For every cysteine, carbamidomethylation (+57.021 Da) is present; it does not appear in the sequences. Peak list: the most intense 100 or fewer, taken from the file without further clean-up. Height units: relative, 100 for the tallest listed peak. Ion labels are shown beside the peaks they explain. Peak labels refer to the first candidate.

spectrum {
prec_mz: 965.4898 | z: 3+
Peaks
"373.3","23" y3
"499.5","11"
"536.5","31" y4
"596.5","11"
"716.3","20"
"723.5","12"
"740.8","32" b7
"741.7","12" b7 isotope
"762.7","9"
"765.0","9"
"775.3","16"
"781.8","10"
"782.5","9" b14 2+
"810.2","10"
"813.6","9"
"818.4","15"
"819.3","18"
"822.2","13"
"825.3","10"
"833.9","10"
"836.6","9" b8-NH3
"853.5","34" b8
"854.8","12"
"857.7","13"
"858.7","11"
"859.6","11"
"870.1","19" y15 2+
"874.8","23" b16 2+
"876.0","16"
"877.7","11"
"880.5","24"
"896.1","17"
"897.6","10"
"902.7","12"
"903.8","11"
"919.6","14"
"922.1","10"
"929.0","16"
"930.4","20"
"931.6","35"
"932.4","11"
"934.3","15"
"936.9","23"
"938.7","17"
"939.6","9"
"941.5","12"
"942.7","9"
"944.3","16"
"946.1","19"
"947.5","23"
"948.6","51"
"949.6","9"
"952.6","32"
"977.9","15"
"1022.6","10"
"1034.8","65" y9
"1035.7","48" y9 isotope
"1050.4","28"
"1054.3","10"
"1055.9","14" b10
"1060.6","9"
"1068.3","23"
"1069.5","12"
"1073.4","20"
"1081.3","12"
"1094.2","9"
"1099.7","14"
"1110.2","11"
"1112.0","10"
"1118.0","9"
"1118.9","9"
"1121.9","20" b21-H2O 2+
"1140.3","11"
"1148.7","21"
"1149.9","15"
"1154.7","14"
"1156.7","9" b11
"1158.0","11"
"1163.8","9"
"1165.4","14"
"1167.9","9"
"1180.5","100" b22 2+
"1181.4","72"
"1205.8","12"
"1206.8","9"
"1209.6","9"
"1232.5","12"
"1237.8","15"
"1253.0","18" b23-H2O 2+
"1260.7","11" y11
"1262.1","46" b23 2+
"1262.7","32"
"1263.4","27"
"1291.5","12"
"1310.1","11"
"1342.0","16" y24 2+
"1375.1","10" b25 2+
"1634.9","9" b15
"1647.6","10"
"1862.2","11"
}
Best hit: VIENANVIMATYEDALLGDVQVYPEK
Chance of being right: 0.90
Alternatives: none close
Modifications: none | Error: +1.9 ppm | Intensity explained: 32% | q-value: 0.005

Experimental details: Species: Selaginella moellendorffii. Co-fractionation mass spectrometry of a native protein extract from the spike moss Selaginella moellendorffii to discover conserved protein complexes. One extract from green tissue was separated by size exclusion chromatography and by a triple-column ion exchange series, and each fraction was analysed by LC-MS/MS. Sample details: run type: fraction series; material: green tissue; extract: native protein extract, size exclusion chromatography; fraction: SEC fraction 33. For digestion, trypsin was used. Measured on Orbitrap Fusion Lumos. Fragment masses are of low resolution, good to about 0.5 m/z.